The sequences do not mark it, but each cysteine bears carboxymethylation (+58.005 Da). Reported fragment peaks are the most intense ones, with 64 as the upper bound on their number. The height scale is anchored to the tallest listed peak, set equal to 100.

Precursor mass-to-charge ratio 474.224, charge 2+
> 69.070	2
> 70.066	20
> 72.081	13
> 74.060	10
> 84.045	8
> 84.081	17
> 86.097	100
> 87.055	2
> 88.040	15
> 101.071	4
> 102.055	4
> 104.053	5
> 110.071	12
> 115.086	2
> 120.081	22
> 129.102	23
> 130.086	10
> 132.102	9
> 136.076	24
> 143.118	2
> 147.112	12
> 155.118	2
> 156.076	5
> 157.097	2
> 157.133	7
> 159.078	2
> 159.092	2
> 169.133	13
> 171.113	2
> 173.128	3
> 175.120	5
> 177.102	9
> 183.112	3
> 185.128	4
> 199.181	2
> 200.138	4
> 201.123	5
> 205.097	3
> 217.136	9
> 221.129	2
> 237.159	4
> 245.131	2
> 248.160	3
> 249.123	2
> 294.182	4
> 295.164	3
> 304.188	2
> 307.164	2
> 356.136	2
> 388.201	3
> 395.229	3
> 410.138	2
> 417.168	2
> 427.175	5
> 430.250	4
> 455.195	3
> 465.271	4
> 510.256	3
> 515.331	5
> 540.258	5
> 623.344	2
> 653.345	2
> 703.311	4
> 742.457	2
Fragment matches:
147.11  y(1) +K
294.18  y(2) +F
455.20  y(3) +C
703.31  y(5) +TF
245.13  b(2) +IM
129.10  y(1)-H2O
130.09  y(1)-NH3
217.14  a(2)
410.14  internal TFC
74.06  imm T
84.08  imm K-NH3
86.10  imm L/I
104.05  imm M
120.08  imm F
Candidate peptides:
- IMTFCFK - 90%
Molecular formula: C44H66N8O11S2
Backbone bonds with an ion: 4 of 6

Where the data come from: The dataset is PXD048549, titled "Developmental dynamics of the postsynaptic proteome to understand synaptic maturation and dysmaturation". The study's record names Callithrix jacchus and Mus musculus. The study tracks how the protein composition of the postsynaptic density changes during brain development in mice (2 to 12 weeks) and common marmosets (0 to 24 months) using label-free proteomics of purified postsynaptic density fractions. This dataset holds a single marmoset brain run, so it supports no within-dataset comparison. Recorded for this sample: health: normal; time: adult; extract: postsynaptic density fraction. Proteins were digested with trypsin. Spectra were acquired by HCD fragmentation; the instrument was Q Exactive HF-X.